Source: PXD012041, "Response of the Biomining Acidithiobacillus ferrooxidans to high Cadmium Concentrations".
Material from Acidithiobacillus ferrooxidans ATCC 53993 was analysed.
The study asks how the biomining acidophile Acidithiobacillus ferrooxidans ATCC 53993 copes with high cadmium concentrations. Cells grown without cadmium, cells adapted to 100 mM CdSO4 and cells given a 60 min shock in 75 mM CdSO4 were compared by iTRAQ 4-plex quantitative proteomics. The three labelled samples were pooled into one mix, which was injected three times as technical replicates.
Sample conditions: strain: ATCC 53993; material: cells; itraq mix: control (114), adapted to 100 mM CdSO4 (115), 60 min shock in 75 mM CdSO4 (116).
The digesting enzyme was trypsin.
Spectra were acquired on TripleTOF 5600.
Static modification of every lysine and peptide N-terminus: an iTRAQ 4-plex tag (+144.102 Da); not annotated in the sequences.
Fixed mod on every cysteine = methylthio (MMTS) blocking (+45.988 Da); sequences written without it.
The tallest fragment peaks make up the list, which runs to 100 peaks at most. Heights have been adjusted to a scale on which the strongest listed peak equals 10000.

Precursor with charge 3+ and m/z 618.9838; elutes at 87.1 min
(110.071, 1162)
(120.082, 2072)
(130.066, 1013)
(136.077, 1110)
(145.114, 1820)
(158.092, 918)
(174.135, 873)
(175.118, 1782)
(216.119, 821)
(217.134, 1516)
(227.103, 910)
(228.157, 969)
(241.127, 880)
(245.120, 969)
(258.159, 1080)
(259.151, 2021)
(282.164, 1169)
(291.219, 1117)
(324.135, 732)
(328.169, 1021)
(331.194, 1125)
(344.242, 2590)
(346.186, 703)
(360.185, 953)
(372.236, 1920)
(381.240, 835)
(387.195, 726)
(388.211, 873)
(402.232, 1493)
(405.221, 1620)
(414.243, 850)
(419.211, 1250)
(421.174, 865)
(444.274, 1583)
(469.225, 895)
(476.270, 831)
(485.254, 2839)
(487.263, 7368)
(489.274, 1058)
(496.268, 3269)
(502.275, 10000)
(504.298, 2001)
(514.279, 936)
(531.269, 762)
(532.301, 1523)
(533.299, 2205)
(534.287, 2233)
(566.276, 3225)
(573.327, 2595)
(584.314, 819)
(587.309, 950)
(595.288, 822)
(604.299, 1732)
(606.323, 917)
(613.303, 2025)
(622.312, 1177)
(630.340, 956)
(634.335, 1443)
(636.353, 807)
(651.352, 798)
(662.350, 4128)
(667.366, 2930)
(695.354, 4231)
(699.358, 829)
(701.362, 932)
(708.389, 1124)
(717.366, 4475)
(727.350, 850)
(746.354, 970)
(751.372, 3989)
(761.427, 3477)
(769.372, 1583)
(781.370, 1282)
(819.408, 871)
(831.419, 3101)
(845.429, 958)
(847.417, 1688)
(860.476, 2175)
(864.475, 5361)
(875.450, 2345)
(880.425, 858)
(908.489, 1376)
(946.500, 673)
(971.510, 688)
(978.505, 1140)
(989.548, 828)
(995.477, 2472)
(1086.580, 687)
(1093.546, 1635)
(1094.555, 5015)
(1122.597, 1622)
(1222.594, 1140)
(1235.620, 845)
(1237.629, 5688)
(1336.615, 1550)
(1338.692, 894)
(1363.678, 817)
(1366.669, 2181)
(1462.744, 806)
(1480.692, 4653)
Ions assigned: {"b8": 1094.555, "y6": 662.350, "b5-H2O": 751.372, "y7": 761.427, "b3": 496.268, "b7": 995.477, "y5": 533.299, "y8": 860.476, "parent-NH3(3+)": 613.303, "y1": 175.118, "b5": 769.372, "b1": 282.164, "H immonium": 110.071, "y2-H2O": 258.159, "y3-NH3": 360.185, "y11(2+)": 587.309, "y1-NH3": 158.092, "b2": 381.240, "y9-H2O": 971.510, "y10": 1086.580}
Ranked matches:
1) HVDWSPEVVEGVTTR (confidence 99%)
Precursor mass error: -5.3 ppm; Matched intensity: 23%; Bond coverage: 10 of 14; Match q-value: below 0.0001; Neutral mass: 1853.930 Da; Stretches of unproven order: P6-E7, G11-T14